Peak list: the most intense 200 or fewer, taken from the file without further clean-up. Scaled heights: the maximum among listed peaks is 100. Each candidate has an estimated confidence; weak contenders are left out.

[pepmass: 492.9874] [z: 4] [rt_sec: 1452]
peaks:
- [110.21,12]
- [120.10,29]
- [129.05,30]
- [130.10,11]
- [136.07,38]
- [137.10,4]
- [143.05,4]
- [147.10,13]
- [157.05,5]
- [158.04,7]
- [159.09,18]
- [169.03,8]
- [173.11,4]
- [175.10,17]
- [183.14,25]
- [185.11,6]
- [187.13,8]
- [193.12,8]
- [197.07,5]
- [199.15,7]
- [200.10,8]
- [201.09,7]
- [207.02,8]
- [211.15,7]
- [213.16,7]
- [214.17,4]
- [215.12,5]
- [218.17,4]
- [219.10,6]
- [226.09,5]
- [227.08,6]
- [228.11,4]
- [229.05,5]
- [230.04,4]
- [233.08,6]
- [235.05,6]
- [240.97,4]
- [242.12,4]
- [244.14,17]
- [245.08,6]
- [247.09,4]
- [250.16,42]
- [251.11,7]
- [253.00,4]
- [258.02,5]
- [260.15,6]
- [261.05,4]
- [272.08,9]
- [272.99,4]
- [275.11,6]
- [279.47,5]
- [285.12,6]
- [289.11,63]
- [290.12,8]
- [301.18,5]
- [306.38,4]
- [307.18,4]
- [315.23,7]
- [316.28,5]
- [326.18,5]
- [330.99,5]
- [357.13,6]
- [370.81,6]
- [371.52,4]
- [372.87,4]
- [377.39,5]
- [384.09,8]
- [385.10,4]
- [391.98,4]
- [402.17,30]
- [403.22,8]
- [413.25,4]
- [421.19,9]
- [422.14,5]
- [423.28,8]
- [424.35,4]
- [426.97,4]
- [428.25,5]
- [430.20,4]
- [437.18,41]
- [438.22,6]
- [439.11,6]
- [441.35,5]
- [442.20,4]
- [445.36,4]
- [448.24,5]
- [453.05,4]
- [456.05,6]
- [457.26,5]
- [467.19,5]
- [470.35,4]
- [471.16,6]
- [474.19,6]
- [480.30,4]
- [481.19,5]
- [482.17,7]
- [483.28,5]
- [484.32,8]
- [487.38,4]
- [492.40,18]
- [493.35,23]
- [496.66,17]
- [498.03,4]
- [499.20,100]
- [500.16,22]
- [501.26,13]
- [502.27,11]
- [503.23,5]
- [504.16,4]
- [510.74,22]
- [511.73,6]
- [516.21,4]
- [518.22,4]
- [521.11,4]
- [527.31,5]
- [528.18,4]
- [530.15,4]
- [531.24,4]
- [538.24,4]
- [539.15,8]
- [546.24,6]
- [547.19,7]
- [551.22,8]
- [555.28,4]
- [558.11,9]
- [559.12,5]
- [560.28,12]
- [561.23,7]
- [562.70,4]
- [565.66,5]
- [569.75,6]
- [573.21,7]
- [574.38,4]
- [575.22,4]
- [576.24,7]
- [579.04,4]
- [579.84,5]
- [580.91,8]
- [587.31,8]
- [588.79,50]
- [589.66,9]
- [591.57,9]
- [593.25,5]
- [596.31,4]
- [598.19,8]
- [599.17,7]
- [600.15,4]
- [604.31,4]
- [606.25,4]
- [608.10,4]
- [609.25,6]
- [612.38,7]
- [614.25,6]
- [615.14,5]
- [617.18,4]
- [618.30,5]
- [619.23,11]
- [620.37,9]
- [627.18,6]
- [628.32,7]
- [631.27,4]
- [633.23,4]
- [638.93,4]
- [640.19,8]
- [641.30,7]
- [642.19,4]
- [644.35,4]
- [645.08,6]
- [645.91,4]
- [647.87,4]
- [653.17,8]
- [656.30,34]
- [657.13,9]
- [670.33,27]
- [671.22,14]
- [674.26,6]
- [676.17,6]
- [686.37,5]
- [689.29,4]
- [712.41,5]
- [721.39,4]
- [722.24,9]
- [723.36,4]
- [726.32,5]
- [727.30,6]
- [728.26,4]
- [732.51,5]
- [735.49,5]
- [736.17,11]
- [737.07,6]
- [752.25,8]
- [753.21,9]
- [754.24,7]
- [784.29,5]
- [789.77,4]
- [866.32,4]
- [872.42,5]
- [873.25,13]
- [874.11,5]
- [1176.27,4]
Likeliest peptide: KDDDVYHFVGYMPIGGR (99%)
Theoretical neutral mass: 1967.9200 Da
Backbone bonds with an ion: 13 of 16
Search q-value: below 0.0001
Taxon: Drosophila melanogaster
What each peak is:
m/z 499.20: y5
m/z 289.11: y3
m/z 588.79: b10(2+)
m/z 250.16: y5(2+)
m/z 437.18: b7(2+)
m/z 136.07: imm(Y)
m/z 402.17: y4
m/z 120.10: imm(F)
m/z 670.33: b11(2+)
m/z 500.16: y5 M+1
m/z 510.74: b8(2+)
m/z 175.10: y1
m/z 244.14: b2
m/z 873.25: b7
m/z 560.28: b9(2+)
m/z 736.17: b6
m/z 272.08: y3-NH3
m/z 551.22: b9-H2O(2+)
m/z 403.22: y4 M+1
m/z 384.09: y4-H2O
m/z 573.21: b5
m/z 737.07: b6 M+1
m/z 474.19: b4
m/z 874.11: b7 M+1

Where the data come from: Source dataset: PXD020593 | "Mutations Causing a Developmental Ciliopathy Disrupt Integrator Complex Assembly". Organisms in this study: Drosophila melanogaster and Homo sapiens. Conditions of this sample: strain: S2. The proteins were cleaved with trypsin. Data were collected on Orbitrap Fusion. The fragment scans are low resolution (about ±0.5 m/z).